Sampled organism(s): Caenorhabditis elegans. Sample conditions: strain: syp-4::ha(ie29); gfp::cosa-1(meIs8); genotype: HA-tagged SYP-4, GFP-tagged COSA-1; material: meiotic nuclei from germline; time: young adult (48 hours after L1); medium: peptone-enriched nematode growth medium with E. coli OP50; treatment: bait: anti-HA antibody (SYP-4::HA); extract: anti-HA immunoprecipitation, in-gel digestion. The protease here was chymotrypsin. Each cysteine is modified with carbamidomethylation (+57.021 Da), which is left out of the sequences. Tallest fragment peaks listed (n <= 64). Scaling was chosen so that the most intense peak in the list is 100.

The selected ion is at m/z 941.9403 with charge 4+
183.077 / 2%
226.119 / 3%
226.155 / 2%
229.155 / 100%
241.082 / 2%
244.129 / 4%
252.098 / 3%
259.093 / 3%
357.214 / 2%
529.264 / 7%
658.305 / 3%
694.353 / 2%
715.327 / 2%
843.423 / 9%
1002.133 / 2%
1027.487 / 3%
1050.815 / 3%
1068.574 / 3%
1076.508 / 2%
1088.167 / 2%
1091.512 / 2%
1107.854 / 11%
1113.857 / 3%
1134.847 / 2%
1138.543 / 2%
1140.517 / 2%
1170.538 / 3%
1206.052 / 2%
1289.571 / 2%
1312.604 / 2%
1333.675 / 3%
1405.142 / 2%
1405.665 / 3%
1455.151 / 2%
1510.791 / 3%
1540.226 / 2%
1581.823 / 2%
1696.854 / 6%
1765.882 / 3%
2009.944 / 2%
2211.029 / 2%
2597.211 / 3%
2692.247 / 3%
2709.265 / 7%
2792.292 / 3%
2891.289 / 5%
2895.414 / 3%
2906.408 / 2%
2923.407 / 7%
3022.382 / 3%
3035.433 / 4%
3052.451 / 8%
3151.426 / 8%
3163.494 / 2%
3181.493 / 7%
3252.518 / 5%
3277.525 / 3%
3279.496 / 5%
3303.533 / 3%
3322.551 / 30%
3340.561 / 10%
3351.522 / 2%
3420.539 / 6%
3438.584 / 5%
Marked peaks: y2 +PL 229.155; y31 3351.522; b2 +KD 244.129; b3 +I 357.214; b5 +GD 529.264; b6 +E 658.305; b7 +G 715.327; b8 +K 843.423; b10 +PK 1068.574; b15 1510.791; b16 +A 1581.823; b17 +D 1696.854; b29^3+ 1050.815; b2-H2O 226.119; b18-H3PO4 1765.882; b20-H3PO4 2009.944; b26-H3PO4 2709.265; b27-NH3 2891.289; b27-H3PO4^2+ 1405.665; b28-H3PO4 2923.407; b29-H3PO4 3052.451; b30-H3PO4 3181.493; b31-H3PO4 3252.518; internal KP 226.155; internal EE-H2O 241.082; internal EE 259.093
Interpretation: KDIGDEGKPKKAGGEADS(+79.97)EDEADRIDTIEEASVPL (prob. 95%)
PTMs: phosphorylation on S18
Calculated mass: 3763.7313 Da
Precursor error: +0.2 ppm
Backbone bonds with an ion: 13 of 34
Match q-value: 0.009
Protein match: Protein phosphatase ppm-1.G (ppm-1.G, P49595)
Location: 112-146
Observed mass: 3763.732 Da